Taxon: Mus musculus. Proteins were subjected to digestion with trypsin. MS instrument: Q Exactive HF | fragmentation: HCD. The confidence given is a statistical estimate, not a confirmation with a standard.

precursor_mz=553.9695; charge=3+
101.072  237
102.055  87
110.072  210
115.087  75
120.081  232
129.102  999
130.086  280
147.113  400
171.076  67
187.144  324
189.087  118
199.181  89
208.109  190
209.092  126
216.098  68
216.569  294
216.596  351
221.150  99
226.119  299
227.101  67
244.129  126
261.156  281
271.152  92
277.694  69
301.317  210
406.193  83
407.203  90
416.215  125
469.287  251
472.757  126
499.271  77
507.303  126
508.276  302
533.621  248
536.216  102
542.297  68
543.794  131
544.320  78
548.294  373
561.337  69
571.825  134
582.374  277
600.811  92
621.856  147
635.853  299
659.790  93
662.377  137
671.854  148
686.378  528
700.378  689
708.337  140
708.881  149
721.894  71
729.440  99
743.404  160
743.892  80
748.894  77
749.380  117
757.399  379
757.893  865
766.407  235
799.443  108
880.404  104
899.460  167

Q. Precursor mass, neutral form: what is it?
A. Neutral mass: 1658.887 Da; formula: (m/z − 1.00728) × 3.

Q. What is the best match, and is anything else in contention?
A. GGRVVIFQREQENK
Est. probability: 0.99
Other contenders: none

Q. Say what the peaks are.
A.
147.113 → y1+ +K
261.156 → y2+ +N
271.152 → b3+ +GGR
469.287 → b5+ +VV
582.374 → b6+ +I
729.440 → b7+ +F
507.303 → b9++ +QR
571.825 → b10++ +E
635.853 → b11++ +Q
700.378 → b12++ +E
757.399 → b13++ +N
129.102 → y1-H2O+
130.086 → y1-NH3+
244.129 → y2-NH3+
686.378 → y11-H2O++
548.294 → p-NH3+++
101.072 → imm. Q
102.055 → imm. E
120.081 → imm. F